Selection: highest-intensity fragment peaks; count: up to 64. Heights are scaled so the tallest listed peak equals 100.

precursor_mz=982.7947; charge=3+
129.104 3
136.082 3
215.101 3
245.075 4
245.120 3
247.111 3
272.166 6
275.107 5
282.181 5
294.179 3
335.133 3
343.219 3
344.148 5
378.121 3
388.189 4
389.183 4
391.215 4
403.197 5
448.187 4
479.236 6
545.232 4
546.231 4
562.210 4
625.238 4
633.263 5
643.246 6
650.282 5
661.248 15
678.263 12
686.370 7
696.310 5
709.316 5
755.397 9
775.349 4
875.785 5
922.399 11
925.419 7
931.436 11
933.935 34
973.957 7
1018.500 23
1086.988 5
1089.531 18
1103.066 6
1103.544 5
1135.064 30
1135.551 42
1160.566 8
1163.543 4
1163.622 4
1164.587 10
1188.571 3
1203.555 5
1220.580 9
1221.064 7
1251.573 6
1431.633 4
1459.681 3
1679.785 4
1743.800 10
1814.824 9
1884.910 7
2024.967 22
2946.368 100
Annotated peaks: 1018.500 -> y10, 1089.531 -> y11, 1160.566 -> y12, 1743.800 -> y19, 1814.824 -> y20, 2024.967 -> y22, 1135.064 -> y24(2+), 1220.580 -> y26(2+), 215.101 -> b2, 344.148 -> b3, 678.263 -> b6, 922.399 -> b8, 1203.555 -> b11, 1679.785 -> y19-CH4SO, 1188.571 -> y26-CH4SO(2+), 661.248 -> b6-NH3, 282.181 -> internal-PLA, 335.133 -> internal-YGN
Match: VDEYGNPFPLAGGM(ox)GGAHAAPGTGGQFQAR
Probability correct: 90%
Mods: oxidation on M14 | Monoisotopic mass: 2945.3515 Da | Precursor error: +3.7 ppm | Explained intensity: 34% | Measured neutral mass: 2945.362 Da

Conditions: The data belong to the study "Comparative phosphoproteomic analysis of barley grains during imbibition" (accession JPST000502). Sample details: organism: Hordeum vulgare; strain: Golden Promise; material: embryo; extract: phosphopeptide enrichment (HAMMOC, titania). Proteins were proteolysed with trypsin. The spectra were recorded on TripleTOF 5600.